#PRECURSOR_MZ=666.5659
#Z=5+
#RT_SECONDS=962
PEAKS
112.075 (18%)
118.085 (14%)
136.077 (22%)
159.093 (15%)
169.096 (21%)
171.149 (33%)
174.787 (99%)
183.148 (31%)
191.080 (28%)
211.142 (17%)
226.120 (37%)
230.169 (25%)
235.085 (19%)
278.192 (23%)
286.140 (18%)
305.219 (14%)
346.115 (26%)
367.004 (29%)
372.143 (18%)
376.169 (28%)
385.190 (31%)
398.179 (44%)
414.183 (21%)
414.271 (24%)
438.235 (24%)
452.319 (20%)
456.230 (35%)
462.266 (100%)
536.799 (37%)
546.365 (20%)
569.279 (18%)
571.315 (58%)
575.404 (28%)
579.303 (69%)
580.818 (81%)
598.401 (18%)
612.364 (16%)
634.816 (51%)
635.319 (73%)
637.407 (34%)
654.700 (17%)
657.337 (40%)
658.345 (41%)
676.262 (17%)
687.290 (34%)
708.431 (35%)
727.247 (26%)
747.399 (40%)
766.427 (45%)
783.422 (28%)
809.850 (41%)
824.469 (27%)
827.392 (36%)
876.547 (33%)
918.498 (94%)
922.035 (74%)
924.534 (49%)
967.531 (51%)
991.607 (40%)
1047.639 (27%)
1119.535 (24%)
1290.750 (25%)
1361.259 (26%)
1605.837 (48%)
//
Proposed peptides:
1. [TMTpro]-HEPVGVC[Carbamidomethyl]GQIIPWNFPLLMQAWK[TMTpro] (90%)
Theoretical neutral mass: 3327.7910 Da | Precursor mass error: +0.6 ppm | Share of listed intensity explained: 19% | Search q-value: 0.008 | From protein: Aldehyde dehydrogenase, mitochondrial (ALDH2, P05091) | Location: 173-195 | Protein's organism: Homo sapiens | Precursor neutral mass: 3327.793 Da
Peak assignments:
- y3, 708.431
- y5, 967.531
- y8, 1290.750
- b2, 571.315
- b6(2+), 462.266
- b9(2+), 634.816
- a1, 414.271
- immonium W, 159.093
- b9(2+) iso1, 635.319

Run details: The sample material stems from Homo sapiens. Conditions of this sample: run type: fraction series; material: spinal cord tissue; extract: high-pH reversed-phase peptide fraction; fraction: 54. The peptides result from digestion with trypsin. Precursors were fragmented using HCD; instrument: Orbitrap Astral.